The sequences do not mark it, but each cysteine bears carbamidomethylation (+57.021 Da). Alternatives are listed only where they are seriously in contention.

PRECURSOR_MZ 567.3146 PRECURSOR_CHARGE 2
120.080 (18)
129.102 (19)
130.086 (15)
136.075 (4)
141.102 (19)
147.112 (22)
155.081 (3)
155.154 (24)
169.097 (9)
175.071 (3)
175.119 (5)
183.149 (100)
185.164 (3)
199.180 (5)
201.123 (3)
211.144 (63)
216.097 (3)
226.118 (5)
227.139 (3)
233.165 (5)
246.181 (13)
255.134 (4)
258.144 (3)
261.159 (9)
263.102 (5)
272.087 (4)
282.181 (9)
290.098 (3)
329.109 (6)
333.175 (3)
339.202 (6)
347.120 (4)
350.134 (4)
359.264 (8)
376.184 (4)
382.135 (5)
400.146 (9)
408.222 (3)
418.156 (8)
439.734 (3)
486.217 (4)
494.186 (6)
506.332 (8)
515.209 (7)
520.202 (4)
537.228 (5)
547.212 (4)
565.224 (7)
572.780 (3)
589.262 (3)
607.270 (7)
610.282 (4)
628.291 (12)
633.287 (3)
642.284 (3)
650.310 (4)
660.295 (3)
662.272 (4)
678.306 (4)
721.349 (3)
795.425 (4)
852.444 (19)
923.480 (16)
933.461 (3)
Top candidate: [+26.0157]-IAAGSSDFLVK [fairly confident]
Modified residues: an acetaldehyde adduct on the N-terminus; Theoretical neutral mass: 1132.6128 Da; Precursor error: +1.6 ppm; Precursor neutral mass: 1132.615 Da; Stretches of unproven order: I1-A2, S5-D7
Explained peaks: imm. F 120.080, y1-H2O+ 129.102, y1-NH3+ 130.086, y1+ 147.112, internal-SS 175.071, a2+ 183.149, b2+ 211.144, internal-AGS 216.097, internal-FL-CO 233.165, y2+ 246.181, internal-FL 261.159, internal-DF 263.102, internal-SSD-H2O 272.087, b3+ 282.181, internal-SSD 290.098, b4+ 339.202, internal-GSSD 347.120, internal-SDF 350.134, y3+ 359.264, internal-DFL 376.184, b5-H2O+ 408.222, y4+ 506.332, b7-H2O+ 610.282, b7+ 628.291, y7+ 795.425, y8+ 852.444, y9+ 923.480

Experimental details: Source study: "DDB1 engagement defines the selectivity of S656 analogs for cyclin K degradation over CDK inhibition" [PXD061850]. The sample comes from Homo sapiens. The sample: strain: OCI-AML5; material: cells. Cleavage enzyme: trypsin. Mass spectrometer: Q Exactive HF. Fragmentation method: HCD.